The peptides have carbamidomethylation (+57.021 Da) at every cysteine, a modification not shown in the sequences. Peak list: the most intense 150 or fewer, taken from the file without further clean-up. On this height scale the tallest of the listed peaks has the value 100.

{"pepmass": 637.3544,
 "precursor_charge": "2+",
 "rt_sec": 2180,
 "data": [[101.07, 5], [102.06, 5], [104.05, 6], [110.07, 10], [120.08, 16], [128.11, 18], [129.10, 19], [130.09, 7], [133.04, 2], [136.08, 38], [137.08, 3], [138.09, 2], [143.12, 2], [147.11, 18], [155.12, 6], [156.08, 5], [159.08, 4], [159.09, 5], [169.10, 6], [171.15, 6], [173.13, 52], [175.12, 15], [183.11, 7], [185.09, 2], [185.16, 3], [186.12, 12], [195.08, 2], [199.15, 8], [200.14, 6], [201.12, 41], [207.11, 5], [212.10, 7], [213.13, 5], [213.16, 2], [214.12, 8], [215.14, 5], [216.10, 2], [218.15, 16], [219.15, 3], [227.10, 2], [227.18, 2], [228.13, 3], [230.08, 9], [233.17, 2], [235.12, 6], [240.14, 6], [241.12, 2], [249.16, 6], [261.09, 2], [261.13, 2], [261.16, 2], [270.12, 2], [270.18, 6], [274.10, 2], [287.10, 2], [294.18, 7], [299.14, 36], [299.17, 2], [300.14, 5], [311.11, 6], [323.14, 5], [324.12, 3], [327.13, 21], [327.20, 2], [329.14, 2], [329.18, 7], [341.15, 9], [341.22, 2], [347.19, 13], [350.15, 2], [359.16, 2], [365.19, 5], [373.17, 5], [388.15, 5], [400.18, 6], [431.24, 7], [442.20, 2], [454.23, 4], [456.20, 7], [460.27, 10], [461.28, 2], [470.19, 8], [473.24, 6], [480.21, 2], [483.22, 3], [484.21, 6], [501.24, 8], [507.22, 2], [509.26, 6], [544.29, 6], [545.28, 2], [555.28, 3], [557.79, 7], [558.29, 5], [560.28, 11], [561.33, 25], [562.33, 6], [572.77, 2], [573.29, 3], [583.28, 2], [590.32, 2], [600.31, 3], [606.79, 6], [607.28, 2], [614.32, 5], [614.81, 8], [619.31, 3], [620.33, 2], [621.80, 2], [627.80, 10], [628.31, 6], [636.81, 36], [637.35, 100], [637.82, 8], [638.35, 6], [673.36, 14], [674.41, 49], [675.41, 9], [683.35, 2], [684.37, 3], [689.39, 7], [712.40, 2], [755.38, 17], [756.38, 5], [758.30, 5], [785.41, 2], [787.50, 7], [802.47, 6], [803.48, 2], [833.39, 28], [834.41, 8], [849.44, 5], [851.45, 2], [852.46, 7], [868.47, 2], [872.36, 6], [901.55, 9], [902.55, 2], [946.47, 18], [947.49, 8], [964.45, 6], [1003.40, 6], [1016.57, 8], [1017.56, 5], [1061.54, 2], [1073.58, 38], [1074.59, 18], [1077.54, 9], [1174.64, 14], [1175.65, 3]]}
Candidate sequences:
* VTGDNIITIEAK (confidence 0.99)
Modifications: none
Theoretical neutral mass: 1272.6925 Da
Share of listed intensity explained: 34%
Precursor neutral mass: 1272.694 Da
Residues the ladder does not order: none
Fragment matches: 102.06 = Imm-E, 129.10 = y1-H2O, 130.09 = y1-NH3, 147.11 = y1, 173.13 = a2, 183.11 = b2-H2O, 200.14 = y2-H2O, 201.12 = b2, 218.15 = y2, 219.15 = y2 isotope, 240.14 = b3-H2O, 274.10 = TGD internal, 287.10 = GDN internal, 329.18 = y3-H2O, 341.22 = NII internal, 347.19 = y3, 373.17 = b4, 388.15 = TGDN internal, 400.18 = GDNI internal, 460.27 = y4, 461.28 = y4 isotope, 470.19 = b5-NH3, 544.29 = y5-NH3, 561.33 = y5, 562.33 = y5 isotope, 583.28 = b6-NH3, 600.31 = b6, 674.41 = y6, 675.41 = y6 isotope, 787.50 = y7, 901.55 = y8, 1016.57 = y9, 1073.58 = y10, 1074.59 = y10 isotope, 1174.64 = y11, 1175.65 = y11 isotope

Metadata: The analysed material came from Psylliodes chrysocephalus. Conditions of this sample: material: whole body, adult females (pool of 4). Protein cleavage by trypsin. Spectra were recorded on Q Exactive using HCD fragmentation.